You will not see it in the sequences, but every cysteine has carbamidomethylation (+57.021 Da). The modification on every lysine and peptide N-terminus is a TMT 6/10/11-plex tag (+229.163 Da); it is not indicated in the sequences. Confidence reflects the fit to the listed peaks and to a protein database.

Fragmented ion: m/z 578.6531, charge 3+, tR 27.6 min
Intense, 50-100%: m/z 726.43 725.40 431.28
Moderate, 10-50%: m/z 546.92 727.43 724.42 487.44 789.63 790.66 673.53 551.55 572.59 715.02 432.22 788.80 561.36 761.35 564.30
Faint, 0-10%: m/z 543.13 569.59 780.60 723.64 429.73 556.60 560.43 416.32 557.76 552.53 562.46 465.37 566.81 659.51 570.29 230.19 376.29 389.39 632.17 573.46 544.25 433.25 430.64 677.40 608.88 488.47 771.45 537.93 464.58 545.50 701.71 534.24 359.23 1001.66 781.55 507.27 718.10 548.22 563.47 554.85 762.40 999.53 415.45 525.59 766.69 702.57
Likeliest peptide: AKAEDENETLR - 0.98
Mods: only the fixed ones | Molecular formula: C67[13C]8H126N18[15N]2O26 | Error: +0.8 ppm | Explained intensity: 13% | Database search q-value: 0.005 | Protein: Microtubule cross-linking factor 1 (MTCL1, Q9Y4B5) | Position in protein: 447-457 | Organism: Homo sapiens
Marked peaks: 487.44 b5(2+); 673.53 b8(2+); 715.02 b9-H2O(2+); 761.35 y6; 780.60 b10(2+); 429.73 b4(2+) or y7-H2O(2+); 389.39 y3; 608.88 b7(2+); 762.40 y6+i

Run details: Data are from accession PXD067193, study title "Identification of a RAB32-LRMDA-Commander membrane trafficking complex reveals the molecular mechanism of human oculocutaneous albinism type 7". Sample species: Homo sapiens. Sample details: material: GFP-trap pulldown from cultured cells; treatment: GFP-trap pull-down; method: TMT 10plex, high-pH fractionated, SPS-MS3, Proteome Discoverer result file. Cleavage enzyme: trypsin. How were the ions fragmented? By CID. MS2 resolution: low (0.5 m/z tolerance).